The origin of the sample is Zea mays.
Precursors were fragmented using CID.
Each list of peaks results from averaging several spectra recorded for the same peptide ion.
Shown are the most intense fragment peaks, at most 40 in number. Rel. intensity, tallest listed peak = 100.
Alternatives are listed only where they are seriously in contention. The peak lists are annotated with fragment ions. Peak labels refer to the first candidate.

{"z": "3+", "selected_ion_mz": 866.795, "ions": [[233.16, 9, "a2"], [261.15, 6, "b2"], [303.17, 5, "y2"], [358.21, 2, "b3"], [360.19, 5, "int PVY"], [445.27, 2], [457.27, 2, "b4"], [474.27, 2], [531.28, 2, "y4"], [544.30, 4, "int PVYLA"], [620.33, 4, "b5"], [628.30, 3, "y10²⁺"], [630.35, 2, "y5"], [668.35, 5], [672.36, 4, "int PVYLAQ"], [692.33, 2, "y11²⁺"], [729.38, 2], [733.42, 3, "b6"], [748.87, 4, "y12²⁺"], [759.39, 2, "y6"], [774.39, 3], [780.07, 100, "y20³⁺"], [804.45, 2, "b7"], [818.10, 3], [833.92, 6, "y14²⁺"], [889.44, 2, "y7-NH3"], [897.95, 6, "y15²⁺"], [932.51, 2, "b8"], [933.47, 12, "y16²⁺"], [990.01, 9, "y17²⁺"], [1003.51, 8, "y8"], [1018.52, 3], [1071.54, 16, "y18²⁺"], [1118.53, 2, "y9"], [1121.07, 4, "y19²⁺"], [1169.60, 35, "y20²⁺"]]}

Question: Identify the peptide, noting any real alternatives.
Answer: {"FIPVYLAQGILQHDPFEVLDQR": "99%"}